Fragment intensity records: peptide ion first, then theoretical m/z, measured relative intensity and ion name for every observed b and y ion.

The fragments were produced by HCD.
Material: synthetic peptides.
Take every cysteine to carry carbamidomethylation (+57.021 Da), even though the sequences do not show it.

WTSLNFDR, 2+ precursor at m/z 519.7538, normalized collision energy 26
175.119 84 y1
288.134 222 b2
290.146 79 y2
332.674 11 y5^2
375.166 12 b3
376.190 8 y6^2
426.714 8 y7^2
437.214 127 y3
488.250 13 b4
551.257 221 y4
664.341 173 y5
751.373 999 y6
852.421 442 y7

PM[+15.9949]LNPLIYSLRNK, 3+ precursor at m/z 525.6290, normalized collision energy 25
147.113 392 y1
245.095 240 b2
261.156 260 y2
390.722 405 y6^2
447.264 372 y7^2
472.222 732 b4
552.332 197 y9^2
569.275 301 b5
617.373 641 y5
665.896 556 y11^2
682.359 972 b6
739.413 378 y12^2
780.436 999 y6
795.443 414 b7
893.520 533 y7

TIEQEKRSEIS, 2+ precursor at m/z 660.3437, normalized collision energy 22
215.139 105 b2
219.134 29 y2
344.182 42 b3
472.240 18 b4
488.757 64 y8^2
551.280 283 b9^2
553.278 347 y9^2
591.310 61 y5
601.283 63 b5
607.822 999 b10^2
609.820 36 y10^2
719.405 78 y6
729.378 13 b6
848.447 36 y7
976.506 34 y8
1101.553 16 b9
1105.548 75 y9

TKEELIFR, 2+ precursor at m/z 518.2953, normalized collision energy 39
175.119 537 y1
230.150 161 b2
322.187 120 y2
359.193 70 b3
435.271 93 y3
467.771 102 y7^2
548.355 253 y4
677.398 347 y5
806.441 999 y6
934.536 28 y7

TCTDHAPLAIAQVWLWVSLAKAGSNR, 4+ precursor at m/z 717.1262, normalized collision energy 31
175.119 110 y1
262.086 37 b2
343.632 30 b6^2
433.215 79 y4
448.700 94 b8^2
452.254 80 y9^2
484.219 321 b9^2
501.788 110 y10^2
504.252 96 y5
540.761 272 b10^2
576.279 126 b11^2
594.828 458 y11^2
632.347 84 y6
640.309 74 b12^2
651.370 379 y12^2
686.256 140 b6
689.843 98 b13^2
703.385 140 y7
744.410 999 y13^2
782.882 165 b14^2
788.084 51 b21^3
793.944 452 y14^2
816.469 79 y8
839.424 45 b15^2
857.973 295 y15^2
893.492 337 y16^2
896.393 79 b8
903.501 270 y9
967.430 559 b9
1002.569 146 y10
1080.514 142 b10
1151.551 113 b11
1188.648 135 y11
1279.610 78 b12

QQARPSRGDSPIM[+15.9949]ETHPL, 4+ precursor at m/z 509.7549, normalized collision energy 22
229.155 236 y2
328.162 28 b3
361.848 84 b10^3
366.214 30 y3
372.173 168 y6^2
394.199 195 b11^3
431.893 114 b12^3
467.261 100 y4
477.242 39 y8^2
480.905 130 b13^3
498.752 48 b9^2
518.252 22 y14^3
523.919 20 b14^3
542.268 955 b10^2
590.794 50 b11^2
593.965 139 y16^3
596.304 387 y5
603.288 77 b16^3
636.651 46 y17^3
647.337 677 b12^2
720.854 44 b13^2
743.339 999 y6
835.899 22 b15^2

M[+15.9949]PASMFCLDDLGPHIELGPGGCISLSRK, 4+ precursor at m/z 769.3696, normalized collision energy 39
147.113 107 y1
245.095 306 b2
295.685 50 y5^2
303.214 37 y2
316.133 204 b3
352.227 42 y6^2
390.246 201 y3
403.165 99 b4
432.242 47 y7^2
460.753 26 y8^2
489.263 31 y9^2
503.330 205 y4
537.790 117 y10^2
566.301 66 y11^2
590.362 999 y5
681.273 58 b6
687.364 22 y13^2
703.446 314 y6
794.833 26 b14^2
812.435 40 y15^2
860.962 25 y16^2
863.477 106 y7
889.473 53 y17^2
915.897 21 b16^2
920.498 117 y8
946.015 44 y18^2
977.520 183 y9
1000.949 39 b18^2
1061.042 64 y20^2
1074.572 72 y10
1117.583 51 y21^2
1131.594 126 y11
1197.599 30 y22^2
1244.678 78 y12
1373.721 114 y13
1486.805 44 y14

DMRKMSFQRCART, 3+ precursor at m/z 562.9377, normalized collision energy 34
120.066 669 y1
247.075 71 b2
276.167 45 y2
331.659 43 b5^2
332.171 48 y5^2
347.204 122 y3
375.175 91 b6^2
396.201 106 y6^2
403.176 224 b3
448.710 65 b7^2
469.735 96 y7^2
507.234 413 y4
513.251 598 y8^2
578.771 504 y9^2
590.789 130 b9^2
642.819 999 y10^2
706.323 166 b11^2
749.343 73 b6

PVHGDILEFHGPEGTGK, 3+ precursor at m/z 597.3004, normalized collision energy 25
147.113 169 y1
197.128 371 b2
204.134 79 y2
334.187 211 b3
362.203 87 y4
391.693 211 y8^2
431.227 47 b8^2
465.227 351 y9^2
506.236 101 b5
573.291 241 b10^2
586.291 186 y11^2
588.299 437 y6
601.801 76 b11^2
619.320 77 b6
642.833 169 y12^2
645.320 492 y7
714.849 75 b13^2
728.857 698 y14^2
782.379 146 y8
797.386 999 y15^2
822.394 102 b16^2
846.921 123 y16^2
861.446 198 b8
1008.515 144 b9